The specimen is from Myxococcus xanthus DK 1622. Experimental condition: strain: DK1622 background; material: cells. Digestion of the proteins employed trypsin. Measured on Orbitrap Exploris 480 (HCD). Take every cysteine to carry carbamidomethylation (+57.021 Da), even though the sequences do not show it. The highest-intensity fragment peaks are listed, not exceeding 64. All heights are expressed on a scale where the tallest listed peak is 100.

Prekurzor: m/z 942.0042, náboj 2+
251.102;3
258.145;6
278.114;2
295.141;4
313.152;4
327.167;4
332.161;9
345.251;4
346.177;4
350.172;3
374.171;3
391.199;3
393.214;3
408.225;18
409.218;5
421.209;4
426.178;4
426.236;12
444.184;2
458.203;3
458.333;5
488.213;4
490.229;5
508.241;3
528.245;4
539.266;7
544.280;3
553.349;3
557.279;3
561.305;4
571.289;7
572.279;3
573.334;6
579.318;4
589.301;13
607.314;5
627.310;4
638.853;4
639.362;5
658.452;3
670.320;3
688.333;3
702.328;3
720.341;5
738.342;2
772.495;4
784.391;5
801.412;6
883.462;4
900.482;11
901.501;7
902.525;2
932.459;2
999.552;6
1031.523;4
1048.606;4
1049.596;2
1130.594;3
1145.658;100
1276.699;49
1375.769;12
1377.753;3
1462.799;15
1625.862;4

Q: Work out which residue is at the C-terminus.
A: Residue: lysine (K).

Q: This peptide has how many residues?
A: 17 residues.

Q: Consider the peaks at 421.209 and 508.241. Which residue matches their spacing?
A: The two peaks differ by 87.032; this matches serine (S), residue mass 87.032.

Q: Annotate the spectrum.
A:
345.251,y3 +VVK
458.333,y4 +L
658.452,y6 +SL
772.495,y7 +N
1048.606,y9 +FE
1145.658,y10 +P
573.334,y10(2+)
1276.699,y11 +M
638.853,y11(2+)
1375.769,y12 +V
1462.799,y13 +S
1625.862,y14 +Y
258.145,b3 +GSI
421.209,b4 +Y
508.241,b5 +S
607.314,b6 +V
490.229,b5-18
589.301,b6-18
720.341,b7-18
393.214,a4
579.318,a6
251.102,int. YS
332.161,int. YSV-18
350.172,int. YSV
374.171,int. PFE
488.213,int. PFEN
688.333,int. PFENSL

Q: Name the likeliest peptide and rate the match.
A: {"GSIYSVMPFENSLLVVK": "99%"}

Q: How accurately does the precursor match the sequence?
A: Against the calculated m/z of 942.0028, the error is +1.5 ppm.

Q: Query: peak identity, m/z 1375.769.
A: m/z 1375.769: y12, the last 12 residues (VMPFENSLLVVK), charge 1+.

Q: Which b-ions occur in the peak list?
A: b3, b4, b5 and b6.